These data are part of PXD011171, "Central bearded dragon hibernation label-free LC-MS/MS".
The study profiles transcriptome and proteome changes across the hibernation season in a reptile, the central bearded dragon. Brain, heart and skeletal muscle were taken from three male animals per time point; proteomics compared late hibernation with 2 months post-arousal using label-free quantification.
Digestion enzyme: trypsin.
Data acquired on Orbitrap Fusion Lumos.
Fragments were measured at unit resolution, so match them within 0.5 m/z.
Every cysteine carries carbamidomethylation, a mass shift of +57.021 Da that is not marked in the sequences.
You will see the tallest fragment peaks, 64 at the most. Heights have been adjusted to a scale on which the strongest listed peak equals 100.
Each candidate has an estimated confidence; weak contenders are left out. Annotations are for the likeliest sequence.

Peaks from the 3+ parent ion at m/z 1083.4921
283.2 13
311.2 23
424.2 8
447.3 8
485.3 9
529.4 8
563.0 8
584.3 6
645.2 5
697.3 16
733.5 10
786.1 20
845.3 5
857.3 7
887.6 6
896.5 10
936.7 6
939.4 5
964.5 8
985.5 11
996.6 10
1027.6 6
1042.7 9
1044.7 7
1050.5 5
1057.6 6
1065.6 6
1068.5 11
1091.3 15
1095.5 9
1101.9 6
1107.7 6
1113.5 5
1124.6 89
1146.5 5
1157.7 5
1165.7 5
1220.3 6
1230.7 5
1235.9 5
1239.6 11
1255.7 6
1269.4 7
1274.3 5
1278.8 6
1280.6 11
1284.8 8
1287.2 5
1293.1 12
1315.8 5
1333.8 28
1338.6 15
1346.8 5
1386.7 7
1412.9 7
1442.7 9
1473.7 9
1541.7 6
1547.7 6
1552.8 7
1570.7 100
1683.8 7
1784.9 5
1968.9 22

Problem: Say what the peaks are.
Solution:
a2	283.2
b2	311.2
b3	424.2
y4	529.4
y9^2+	563.0
b4	584.3
y6	733.5
y13^2+	786.1
y7	896.5
b7	939.4
b17-H2O^2+	996.6
y8	1027.6
y18^2+	1042.7
b8-H2O	1050.5
b8	1068.5
y19^2+	1091.3
y9	1124.6
y20-H2O^2+	1146.5
y21^2+	1220.3
y10	1239.6
b10	1280.6
y22^2+	1284.8
b22^2+	1287.2
y11	1386.7
y12	1473.7
b13-H2O	1547.7
y13-H2O	1552.8
y13	1570.7
y14	1683.8
y15	1784.9
y17	1968.9

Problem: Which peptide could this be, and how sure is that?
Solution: YFLCPEEEPDPSTIPSFDPMYGFPERK
Probability correct: 0.99

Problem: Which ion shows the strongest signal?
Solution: m/z 1570.7 corresponds to y13, i.e. the last 13 residues (PSFDPMYGFPERK), charge 1+.